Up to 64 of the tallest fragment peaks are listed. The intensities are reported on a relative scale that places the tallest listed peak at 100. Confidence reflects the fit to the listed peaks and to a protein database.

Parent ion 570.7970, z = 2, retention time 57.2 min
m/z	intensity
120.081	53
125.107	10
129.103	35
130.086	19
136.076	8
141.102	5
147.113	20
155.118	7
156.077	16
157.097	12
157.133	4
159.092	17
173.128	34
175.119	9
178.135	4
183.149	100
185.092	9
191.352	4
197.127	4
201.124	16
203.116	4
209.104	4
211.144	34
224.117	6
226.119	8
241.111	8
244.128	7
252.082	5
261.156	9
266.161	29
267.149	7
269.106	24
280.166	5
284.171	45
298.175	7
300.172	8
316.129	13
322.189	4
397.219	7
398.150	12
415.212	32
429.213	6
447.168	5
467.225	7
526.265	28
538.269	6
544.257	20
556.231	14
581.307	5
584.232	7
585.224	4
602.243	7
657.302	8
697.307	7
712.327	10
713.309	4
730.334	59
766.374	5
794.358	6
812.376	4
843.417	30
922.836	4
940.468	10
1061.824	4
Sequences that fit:
  LSPLWEMHK - very strong
Modifications: none
Formula: C53H81N13O13S
Theoretical neutral mass: 1139.5798 Da
Error: -0.3 ppm
Backbone bonds with an ion: 7 of 8
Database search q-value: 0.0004
Taxon: Proteus mirabilis
Neutral mass: 1139.579 Da
Peptide ends: one end was not made by the enzyme
What each peak is: 147.113 y1 +K, 284.171 y2 +H, 415.212 y3 +M, 544.257 y4 +E, 730.334 y5 +W, 843.417 y6 +L, 940.468 y7 +P, 201.124 b2 +LS, 298.175 b3 +P, 129.103 y1-H2O, 130.086 y1-NH3, 266.161 y2-H2O, 267.149 y2-NH3, 712.327 y5-H2O, 713.309 y5-NH3, 280.166 b3-H2O, 173.128 a2, 398.150 internal EMH, 429.213 internal LWE, 447.168 internal WEM, 526.265 internal PLWE, 584.232 internal WEMH, 657.302 internal PLWEM, 159.092 W immonium

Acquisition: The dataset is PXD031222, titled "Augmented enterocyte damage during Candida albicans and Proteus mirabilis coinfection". Species in the dataset: Candida albicans and Proteus mirabilis HI4320. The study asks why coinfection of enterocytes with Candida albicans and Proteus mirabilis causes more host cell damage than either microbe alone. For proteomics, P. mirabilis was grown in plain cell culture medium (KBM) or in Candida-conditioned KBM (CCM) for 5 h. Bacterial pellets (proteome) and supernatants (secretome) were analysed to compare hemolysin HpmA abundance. The sample: strain: HI4320; medium: KBM cell culture medium; treatment: none (unconditioned medium); time: 5 h. Enzymatic digestion was performed using trypsin. Mass spectrometer used: Q Exactive HF.